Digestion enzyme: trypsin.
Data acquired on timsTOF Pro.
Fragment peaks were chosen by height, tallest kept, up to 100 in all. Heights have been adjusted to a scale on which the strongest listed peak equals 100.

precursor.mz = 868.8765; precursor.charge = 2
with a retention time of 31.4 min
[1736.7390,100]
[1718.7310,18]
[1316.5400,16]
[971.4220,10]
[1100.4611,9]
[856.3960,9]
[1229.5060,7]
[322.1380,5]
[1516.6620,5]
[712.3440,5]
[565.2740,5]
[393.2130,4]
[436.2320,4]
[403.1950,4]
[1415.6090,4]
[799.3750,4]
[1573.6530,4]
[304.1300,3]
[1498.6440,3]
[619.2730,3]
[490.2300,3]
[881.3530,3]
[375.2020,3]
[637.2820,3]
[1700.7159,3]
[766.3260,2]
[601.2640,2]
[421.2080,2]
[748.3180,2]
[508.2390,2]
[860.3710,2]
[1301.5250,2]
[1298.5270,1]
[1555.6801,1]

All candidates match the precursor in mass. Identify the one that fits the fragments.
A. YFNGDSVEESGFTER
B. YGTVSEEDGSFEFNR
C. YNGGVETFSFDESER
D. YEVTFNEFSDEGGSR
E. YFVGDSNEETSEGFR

B, sequence YGTVSEEDGSFEFNR.

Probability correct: 99%
Peak assignments: y3 +FNR at 436.2320; y4 +E at 565.2740; y5 +F at 712.3440; y6 +S at 799.3750; y7 +G at 856.3960; y8 +D at 971.4220; y9 +E at 1100.4611; y10 +E at 1229.5060; y11 +S at 1316.5400; y12 +V at 1415.6090; y13 +T at 1516.6620; b3 +YGT at 322.1380; b4 +V at 421.2080; b5 +S at 508.2390; b6 +E at 637.2820; b7 +E at 766.3260; b8 +D at 881.3530; b12 at 1301.5250; y11-H2O at 1298.5270; y13-H2O at 1498.6440; y14-H2O at 1555.6801; b3-H2O at 304.1300; b4-H2O at 403.1950; b5-H2O at 490.2300; b6-H2O at 619.2730; b7-H2O at 748.3180; a4 at 393.2130; precursor at 1736.7390